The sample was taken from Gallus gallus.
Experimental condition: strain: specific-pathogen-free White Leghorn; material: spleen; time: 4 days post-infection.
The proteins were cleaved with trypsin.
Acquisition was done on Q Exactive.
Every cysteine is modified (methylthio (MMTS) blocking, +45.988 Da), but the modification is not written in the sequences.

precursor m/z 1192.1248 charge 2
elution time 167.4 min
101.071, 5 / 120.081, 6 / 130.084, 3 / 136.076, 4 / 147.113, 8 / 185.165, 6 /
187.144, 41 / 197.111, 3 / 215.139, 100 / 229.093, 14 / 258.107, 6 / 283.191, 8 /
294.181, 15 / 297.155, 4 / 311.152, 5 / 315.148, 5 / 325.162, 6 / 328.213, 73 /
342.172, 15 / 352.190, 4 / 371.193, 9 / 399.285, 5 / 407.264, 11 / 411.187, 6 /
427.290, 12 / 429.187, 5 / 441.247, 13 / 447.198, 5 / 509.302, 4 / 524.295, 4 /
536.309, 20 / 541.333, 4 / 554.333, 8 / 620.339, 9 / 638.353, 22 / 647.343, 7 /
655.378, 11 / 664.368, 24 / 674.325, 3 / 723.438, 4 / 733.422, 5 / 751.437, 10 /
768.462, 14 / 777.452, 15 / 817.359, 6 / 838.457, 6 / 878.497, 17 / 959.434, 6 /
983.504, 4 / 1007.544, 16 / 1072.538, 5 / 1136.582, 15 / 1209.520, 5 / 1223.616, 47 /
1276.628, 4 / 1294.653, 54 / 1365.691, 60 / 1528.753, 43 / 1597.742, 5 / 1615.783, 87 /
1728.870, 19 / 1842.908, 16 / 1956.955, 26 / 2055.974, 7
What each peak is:
  101.07 imm(Q)
  120.08 imm(F)
  130.08 y(1)-NH3
  136.08 imm(Y)
  147.11 y(1)
  187.14 a(2)
  215.14 b(2)
  229.09 internal-NN
  258.11 internal-QE
  294.18 y(2)
  371.19 internal-LQE
  407.26 y(3)
  427.29 b(4)
  441.25 internal-IVNN
  536.31 y(4)
  541.33 b(5)
  638.35 b(6)-NH3
  647.34 y(5)-NH3
  655.38 b(6)
  664.37 y(5)
  751.44 b(7)-NH3
  768.46 b(7)
  777.45 y(6)
  878.50 y(7)
  1007.54 y(8)
  1136.58 y(9)
  1223.62 y(10)
  1294.65 y(11)
  1365.69 y(12)
  1528.75 y(13)
  1615.78 y(14)
  1728.87 y(15)
  1842.91 y(16)
  1956.96 y(17)
Suggested sequence: TLIVNNLSYAASEETLQELFK (99%)
Calculated monoisotopic mass: 2382.2319 Da
Share of listed intensity explained: 77%
Bond coverage: 18 of 20
From protein: Nucleolin (NCL, P15771)
Order not fixed by the main ion series: T1-L2, I3-V4